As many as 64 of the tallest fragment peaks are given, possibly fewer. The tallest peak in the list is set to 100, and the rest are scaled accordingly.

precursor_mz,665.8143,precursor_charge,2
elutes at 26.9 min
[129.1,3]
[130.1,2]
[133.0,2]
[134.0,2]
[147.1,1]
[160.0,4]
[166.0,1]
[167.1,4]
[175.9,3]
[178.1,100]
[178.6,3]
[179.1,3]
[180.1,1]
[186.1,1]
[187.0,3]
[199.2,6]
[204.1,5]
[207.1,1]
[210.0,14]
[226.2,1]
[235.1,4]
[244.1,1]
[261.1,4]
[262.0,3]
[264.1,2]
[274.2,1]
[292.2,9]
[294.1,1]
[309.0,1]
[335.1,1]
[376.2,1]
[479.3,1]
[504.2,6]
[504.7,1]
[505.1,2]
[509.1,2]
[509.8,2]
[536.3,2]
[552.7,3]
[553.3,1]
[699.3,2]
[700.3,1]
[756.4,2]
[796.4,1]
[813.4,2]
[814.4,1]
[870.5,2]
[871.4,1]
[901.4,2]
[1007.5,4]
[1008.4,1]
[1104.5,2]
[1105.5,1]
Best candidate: LIPHNGYC(cam)D(cam)GK - 0.30 / LIPH(cam)NGYC(cam)DGK - 0.10
Measured neutral mass: 1329.614 Da
Labelled peaks (first sequence):
b2-NH3: 210.0
y8^2: 504.2
a2: 199.2
y2: 204.1
y8: 1007.5
y2-NH3: 187.0
y1-H2O: 129.1
y6: 756.4
y5: 699.3
y8+i: 1008.4

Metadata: Peptides were generated by digestion with trypsin. Dissociation method: HCD. MS2 resolution: low (0.5 m/z tolerance).